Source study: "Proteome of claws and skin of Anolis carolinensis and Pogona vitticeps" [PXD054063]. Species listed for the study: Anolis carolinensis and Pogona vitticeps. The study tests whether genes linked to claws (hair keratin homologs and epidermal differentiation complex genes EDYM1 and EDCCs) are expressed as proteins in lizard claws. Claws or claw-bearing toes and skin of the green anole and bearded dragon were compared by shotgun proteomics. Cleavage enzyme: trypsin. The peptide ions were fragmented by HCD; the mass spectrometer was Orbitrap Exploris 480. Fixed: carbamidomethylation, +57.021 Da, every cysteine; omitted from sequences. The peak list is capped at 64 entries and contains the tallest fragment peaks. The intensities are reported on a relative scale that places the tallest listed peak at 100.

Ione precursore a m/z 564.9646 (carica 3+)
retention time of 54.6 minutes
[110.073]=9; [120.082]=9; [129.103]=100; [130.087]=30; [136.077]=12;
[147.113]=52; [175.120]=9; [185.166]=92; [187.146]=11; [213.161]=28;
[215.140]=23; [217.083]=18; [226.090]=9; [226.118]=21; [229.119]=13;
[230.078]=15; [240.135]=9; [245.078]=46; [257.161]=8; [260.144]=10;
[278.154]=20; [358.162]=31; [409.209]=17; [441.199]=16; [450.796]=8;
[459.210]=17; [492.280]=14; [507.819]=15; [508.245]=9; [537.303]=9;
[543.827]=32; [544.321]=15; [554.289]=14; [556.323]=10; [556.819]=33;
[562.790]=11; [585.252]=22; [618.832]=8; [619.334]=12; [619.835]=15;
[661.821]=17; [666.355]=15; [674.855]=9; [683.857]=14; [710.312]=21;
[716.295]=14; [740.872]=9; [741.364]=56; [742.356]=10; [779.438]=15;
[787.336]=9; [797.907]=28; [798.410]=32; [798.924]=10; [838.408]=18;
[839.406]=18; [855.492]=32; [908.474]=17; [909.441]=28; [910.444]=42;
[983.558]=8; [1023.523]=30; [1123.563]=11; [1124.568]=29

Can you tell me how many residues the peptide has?
The peptide is 15 residues long.

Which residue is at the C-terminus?
K (lysine).

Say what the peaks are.
147.113 is y1+, 278.154 is y2+, 508.245 is y4+, 710.312 is y6+, 838.408 is y7+, 909.441 is y8+, 1123.563 is y10+, 618.832 is y11++, 740.872 is y13++, 213.161 is b2+, 855.492 is b8+, 983.558 is b9+, 129.103 is y1-H2O+, 130.087 is y1-NH3+, 260.144 is y2-H2O+, 185.166 is a2+, 358.162 is internal LDE, 459.210 is internal DELT, 839.406 is y7+ isotope

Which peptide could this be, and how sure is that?
VLDELTLAKSDTEMK - high, 99%